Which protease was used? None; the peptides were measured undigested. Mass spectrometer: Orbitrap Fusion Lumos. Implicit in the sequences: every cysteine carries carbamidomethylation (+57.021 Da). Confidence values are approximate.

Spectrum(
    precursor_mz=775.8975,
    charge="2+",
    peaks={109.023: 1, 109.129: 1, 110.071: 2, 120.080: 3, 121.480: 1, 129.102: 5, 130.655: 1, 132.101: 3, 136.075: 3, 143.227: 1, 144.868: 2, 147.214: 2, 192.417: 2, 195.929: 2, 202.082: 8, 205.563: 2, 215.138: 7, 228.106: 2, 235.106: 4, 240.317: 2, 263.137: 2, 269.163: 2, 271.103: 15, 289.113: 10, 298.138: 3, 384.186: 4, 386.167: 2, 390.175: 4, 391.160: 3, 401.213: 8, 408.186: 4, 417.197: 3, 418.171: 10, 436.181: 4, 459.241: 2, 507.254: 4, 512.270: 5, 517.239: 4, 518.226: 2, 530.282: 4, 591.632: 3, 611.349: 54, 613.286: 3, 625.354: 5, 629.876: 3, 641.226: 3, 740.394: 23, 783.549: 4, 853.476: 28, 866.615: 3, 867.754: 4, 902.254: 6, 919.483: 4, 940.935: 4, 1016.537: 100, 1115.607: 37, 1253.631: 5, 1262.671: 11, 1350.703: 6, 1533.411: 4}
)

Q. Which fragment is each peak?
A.
120.080	imm F
136.075	imm Y
202.082	b(2)
235.106	internal SF
263.137	internal VY
271.103	b(3)-H2O
289.113	b(3)
384.186	y(3)-NH3
401.213	y(3)
408.186	a(4)
418.171	b(4)-H2O
436.181	b(4)
517.239	b(5)-H2O
518.226	b(5)-NH3
611.349	y(5)
740.394	y(6)
853.476	y(7)
1016.537	y(8)
1115.607	y(9)
1262.671	y(10)

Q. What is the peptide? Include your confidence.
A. SNSFVYLEPLPRE
Estimated confidence: firm